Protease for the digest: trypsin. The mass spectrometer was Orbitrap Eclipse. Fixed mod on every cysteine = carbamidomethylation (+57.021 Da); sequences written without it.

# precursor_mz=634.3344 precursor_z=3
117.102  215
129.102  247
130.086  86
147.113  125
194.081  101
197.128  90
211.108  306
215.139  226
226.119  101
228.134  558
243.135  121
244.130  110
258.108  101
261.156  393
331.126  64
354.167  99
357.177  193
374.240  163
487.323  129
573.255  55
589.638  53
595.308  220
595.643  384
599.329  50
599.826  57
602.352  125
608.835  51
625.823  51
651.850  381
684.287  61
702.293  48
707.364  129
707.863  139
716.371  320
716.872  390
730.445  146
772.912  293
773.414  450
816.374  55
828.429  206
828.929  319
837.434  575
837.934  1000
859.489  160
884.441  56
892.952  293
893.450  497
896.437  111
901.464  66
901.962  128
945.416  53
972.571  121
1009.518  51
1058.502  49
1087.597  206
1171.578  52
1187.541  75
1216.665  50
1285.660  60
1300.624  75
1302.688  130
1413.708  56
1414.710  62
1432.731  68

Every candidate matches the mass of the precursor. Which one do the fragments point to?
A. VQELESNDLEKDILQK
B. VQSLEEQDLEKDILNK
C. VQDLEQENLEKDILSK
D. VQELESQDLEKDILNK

D

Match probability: 99%
Assigned peaks: 147.113 is y1, 261.156 is y2, 374.240 is y3, 487.323 is y4, 602.352 is y5, 730.445 is y6, 859.489 is y7, 972.571 is y8, 1087.597 is y9, 1302.688 is y11, 651.850 is y11++, 716.371 is y12++, 772.912 is y13++, 837.434 is y14++, 901.464 is y15++, 228.134 is b2, 357.177 is b3, 129.102 is y1-H2O, 130.086 is y1-NH3, 244.130 is y2-NH3, 599.329 is y10-H2O++, 1285.660 is y11-NH3, 1414.710 is y12-NH3, 707.364 is y12-H2O++, 707.863 is y12-NH3++, 828.429 is y14-H2O++, 892.952 is y15-NH3++, 211.108 is b2-NH3, 215.139 is internal-EL-CO, 243.135 is internal-EL, 258.108 is internal-QE, 331.126 is internal-SQD, 599.826 is y10-H2O++ isotope, 716.872 is y12++ isotope, 773.414 is y13++ isotope, 828.929 is y14-H2O++ isotope, 837.934 is y14++ isotope, 893.450 is y15-NH3++ isotope, 901.962 is y15++ isotope